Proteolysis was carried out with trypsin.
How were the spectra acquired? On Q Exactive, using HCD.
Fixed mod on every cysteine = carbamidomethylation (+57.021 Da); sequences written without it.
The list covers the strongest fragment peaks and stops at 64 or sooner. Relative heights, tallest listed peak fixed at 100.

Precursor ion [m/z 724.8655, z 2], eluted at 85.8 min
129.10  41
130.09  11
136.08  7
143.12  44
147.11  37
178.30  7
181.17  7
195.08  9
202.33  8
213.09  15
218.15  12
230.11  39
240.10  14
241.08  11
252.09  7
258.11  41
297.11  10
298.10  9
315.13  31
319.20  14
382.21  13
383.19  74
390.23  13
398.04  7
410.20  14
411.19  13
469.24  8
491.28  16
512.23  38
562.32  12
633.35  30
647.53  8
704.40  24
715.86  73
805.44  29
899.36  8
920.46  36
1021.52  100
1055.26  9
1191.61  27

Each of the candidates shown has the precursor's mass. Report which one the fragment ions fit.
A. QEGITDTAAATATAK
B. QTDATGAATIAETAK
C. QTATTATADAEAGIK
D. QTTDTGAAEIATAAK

A. Per candidate, the matched b and y ions number 14 for A, 4 for B, 2 for C and 4 for D.

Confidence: confident
Fragment matches: 147.11 is y1, 218.15 is y2, 319.20 is y3, 390.23 is y4, 491.28 is y5, 562.32 is y6, 633.35 is y7, 704.40 is y8, 805.44 is y9, 920.46 is y10, 1021.52 is y11, 1191.61 is y13, 258.11 is b2, 315.13 is b3, 129.10 is y1-H2O, 130.09 is y1-NH3, 240.10 is b2-H2O, 241.08 is b2-NH3, 297.11 is b3-H2O, 298.10 is b3-NH3, 410.20 is b4-H2O, 411.19 is b4-NH3, 512.23 is b5-NH3, 230.11 is a2, 715.86 is precursor-H2O++